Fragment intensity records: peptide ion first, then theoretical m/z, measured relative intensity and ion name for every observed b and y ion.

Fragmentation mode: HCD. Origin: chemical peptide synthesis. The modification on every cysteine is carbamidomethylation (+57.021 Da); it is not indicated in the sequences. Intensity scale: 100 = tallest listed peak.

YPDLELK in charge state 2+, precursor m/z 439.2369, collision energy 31
147.113 23 y_1
260.197 48 y_2
261.123 5 b_2
357.705 100 y_6^2
376.150 4 b_3
389.239 12 y_3
489.234 2 b_4
502.324 34 y_4
617.350 61 y_5
714.403 90 y_6

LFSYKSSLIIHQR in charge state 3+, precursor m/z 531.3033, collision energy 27
175.119 6 y_1
220.622 7 y_3^2
261.160 18 b_2
277.164 14 y_4^2
303.178 9 y_2
333.706 5 y_5^2
348.192 3 b_3
440.236 34 y_3
463.753 2 b_8^2
477.280 5 y_8^2
520.295 5 b_9^2
541.327 21 y_9^2
553.320 32 y_4
622.859 11 y_10^2
666.375 100 y_11^2
739.909 36 y_12^2
813.414 5 b_7
866.521 4 y_7
926.498 17 b_8
953.553 12 y_8
1039.582 11 b_9
1081.648 3 y_9

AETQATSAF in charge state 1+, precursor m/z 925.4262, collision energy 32
166.086 11 y_1
201.087 100 b_2
237.123 16 y_2
302.135 40 b_3
324.155 9 y_3
425.203 6 y_4
430.193 38 b_4
501.230 61 b_5
602.278 15 b_6
689.310 13 b_7

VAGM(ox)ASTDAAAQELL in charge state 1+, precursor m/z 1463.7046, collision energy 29
228.134 6 b_3
375.170 18 b_4
446.207 31 b_5
502.287 7 y_4
533.239 10 b_6
634.286 6 b_7
749.313 49 b_8
820.351 76 b_9
891.388 100 b_10
962.425 77 b_11
1090.483 40 b_12
1219.526 72 b_13
1293.599 9 y_13
1332.610 24 b_14

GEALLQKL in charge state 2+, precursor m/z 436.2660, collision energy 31
132.102 8 y_1
187.071 100 b_2
251.173 1 y_4^2
258.108 53 b_3
260.197 63 y_2
307.715 3 y_5^2
388.255 21 y_3
501.340 41 y_4
614.424 19 y_5
685.461 30 y_6

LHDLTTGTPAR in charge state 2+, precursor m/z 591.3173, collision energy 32
175.119 8 y_1
251.150 65 b_2
343.209 7 y_3
366.177 36 b_3
479.261 5 b_4
501.278 9 y_5
534.775 61 y_10^2
580.309 3 b_5
602.326 18 y_6
703.373 33 y_7
816.457 32 y_8
931.484 100 y_9
1068.543 2 y_10

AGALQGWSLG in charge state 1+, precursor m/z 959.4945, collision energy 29
200.103 56 b_3
313.187 100 b_4
441.246 74 b_5
498.267 53 b_6
647.315 32 y_6
684.346 95 b_7
771.378 68 b_8
884.462 48 b_9